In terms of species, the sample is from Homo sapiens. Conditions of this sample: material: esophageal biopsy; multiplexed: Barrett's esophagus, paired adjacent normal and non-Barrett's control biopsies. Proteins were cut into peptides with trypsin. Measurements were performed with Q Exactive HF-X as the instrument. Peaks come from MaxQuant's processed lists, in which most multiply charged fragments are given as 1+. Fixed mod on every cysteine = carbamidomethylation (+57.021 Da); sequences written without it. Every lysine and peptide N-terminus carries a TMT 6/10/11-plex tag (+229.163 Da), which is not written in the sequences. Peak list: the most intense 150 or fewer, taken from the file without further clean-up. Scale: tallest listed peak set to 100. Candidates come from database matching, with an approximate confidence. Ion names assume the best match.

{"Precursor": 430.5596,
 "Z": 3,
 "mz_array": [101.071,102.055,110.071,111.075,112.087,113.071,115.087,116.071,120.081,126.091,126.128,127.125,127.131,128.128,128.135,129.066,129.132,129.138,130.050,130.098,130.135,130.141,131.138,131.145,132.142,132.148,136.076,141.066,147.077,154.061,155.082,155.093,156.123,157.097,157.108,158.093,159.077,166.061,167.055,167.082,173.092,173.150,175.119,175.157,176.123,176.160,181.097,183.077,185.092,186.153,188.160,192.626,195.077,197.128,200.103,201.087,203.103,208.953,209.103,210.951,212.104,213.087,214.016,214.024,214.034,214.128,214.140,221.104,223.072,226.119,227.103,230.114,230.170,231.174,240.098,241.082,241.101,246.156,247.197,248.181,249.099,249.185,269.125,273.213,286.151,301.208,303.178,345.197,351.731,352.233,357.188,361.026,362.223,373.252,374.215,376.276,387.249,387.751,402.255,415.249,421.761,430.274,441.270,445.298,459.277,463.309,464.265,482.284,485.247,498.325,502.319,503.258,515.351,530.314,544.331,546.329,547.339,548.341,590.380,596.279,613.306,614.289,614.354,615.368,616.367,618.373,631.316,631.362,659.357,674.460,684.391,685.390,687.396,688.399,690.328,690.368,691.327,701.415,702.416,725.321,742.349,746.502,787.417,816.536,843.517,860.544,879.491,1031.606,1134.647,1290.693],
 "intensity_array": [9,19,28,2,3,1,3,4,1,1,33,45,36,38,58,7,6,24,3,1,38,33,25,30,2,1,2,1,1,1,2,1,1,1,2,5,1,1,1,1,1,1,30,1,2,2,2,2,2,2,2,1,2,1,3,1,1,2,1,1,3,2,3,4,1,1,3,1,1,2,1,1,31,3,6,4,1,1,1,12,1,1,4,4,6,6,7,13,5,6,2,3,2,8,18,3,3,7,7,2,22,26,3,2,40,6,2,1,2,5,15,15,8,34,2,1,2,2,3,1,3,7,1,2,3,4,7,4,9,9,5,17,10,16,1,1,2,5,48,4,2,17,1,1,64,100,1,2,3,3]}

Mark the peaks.
- y1, 175.119
- y2, 303.178
- y3, 374.215
- y4, 503.258
- y5, 631.316
- b1, 301.208
- b2, 402.255
- b3, 459.277
- b4, 530.314
- b5, 659.357
- b6, 787.417
- y1-H2O, 157.108
- y1-NH3, 158.093
- y2-NH3, 286.151
- y3-NH3, 357.188
- y4-H2O, 485.247
- y5-H2O, 613.306
- y5-NH3, 614.289
- y6-H2O, 742.349
- b3-H2O, 441.270
- a1, 273.213
- a4, 502.319
- a5, 631.362
- int. TGA-H2O, 212.104
- int. TGA, 230.114
- imm. Q, 101.071
- imm. E, 102.055
- imm. R-NH3, 112.087
- tag ion, 230.170
- reporter, 126.128
- reporter, 127.125
- reporter, 127.131
- reporter, 128.128
- reporter, 128.135
- reporter, 129.132
- reporter, 129.138
- reporter, 130.135
- reporter, 130.141
- reporter, 131.138
- reporter, 131.145
- reporter iso1, 132.142
- reporter iso1, 132.148
- y1 iso1, 176.123
- tag ion iso1, 231.174

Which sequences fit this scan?
ATGAEQEAQR (high, 99%)

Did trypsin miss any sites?
None present.

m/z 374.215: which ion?
m/z 374.215 is identified as y3, representing the last 3 residues (AQR), charge 1+.